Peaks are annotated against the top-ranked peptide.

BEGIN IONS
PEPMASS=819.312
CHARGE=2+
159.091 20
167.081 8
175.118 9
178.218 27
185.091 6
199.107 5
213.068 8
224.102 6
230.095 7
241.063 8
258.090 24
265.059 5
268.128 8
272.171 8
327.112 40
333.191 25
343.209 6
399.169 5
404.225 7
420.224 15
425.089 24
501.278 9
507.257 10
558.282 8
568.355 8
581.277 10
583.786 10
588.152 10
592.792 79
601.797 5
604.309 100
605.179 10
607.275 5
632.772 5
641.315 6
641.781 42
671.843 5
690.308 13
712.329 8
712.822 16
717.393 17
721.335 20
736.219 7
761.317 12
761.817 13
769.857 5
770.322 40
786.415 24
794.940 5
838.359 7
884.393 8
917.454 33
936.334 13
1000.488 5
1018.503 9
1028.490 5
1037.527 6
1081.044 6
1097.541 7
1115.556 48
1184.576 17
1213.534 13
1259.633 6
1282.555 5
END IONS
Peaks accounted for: 159.091 [Imm-W] | 167.081 [int(PS-18)] | 185.091 [int(PS)] | 199.107 [int(PT)] | 230.095 [a2] | 258.090 [b2] | 265.059 [int(PS[+79.9663])] | 327.112 [b3-98] | 333.191 [y2] | 420.224 [y3] | 425.089 [b3] | 507.257 [y4] | 558.282 [y10-98(2+)] | 604.309 [y5] | 605.179 [b5-18] | 607.275 [y10(2+)] | 641.781 [y11-98(2+)] | 690.308 [y12-98(2+)] | 717.393 [y6] | 736.219 [b6-18] | 770.322 [parent-98(2+)] | 786.415 [y7-98] | 884.393 [y7] | 917.454 [y8-98] | 936.334 [b8-98] | 1018.503 [y9-98] | 1115.556 [y10-98] | 1213.534 [y10] | 1282.555 [y11-98]
Top hit: C[+57.0215]PS[+79.9663]PTMS[+79.9663]LPSSWK
Confidence: confident, 98%
PTMs: carbamidomethylation on C1, phosphorylation on S3 and phosphorylation on S7; Monoisotopic mass: 1636.6068 Da; Organism: Mus musculus; Neutral mass: 1636.609 Da; Order not shown by the fragments: C1-P2, P4-M6, W12-K13

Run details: Organism: Mus musculus.